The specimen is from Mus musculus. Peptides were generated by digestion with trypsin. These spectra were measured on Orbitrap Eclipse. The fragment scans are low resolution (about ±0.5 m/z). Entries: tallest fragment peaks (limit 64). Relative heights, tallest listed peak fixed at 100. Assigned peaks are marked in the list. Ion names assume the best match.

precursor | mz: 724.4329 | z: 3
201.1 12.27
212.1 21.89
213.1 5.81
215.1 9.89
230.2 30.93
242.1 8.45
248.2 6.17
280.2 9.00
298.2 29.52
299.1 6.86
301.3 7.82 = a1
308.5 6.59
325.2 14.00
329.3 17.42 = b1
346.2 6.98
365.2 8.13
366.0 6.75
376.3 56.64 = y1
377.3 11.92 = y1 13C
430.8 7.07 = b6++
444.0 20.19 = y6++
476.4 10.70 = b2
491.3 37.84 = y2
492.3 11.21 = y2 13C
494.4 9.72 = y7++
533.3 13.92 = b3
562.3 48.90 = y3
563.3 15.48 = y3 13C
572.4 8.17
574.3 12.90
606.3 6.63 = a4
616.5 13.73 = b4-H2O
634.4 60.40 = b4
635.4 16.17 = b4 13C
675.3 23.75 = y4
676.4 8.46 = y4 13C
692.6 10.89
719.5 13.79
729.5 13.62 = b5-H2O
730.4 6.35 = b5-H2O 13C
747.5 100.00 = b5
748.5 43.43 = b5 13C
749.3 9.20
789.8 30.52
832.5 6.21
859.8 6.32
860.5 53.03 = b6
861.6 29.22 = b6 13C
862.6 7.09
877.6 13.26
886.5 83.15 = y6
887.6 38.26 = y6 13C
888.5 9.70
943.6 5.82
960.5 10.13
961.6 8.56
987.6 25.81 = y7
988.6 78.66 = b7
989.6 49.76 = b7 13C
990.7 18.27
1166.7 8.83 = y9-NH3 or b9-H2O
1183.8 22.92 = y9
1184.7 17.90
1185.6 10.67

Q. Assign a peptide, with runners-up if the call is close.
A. (+229.16)-VFGTLLQPVTPNLADK(+229.16) (prob. 0.99)

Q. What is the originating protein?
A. Methionine--tRNA ligase, mitochondrial (Mars2, Q499X9), residues 512 to 527.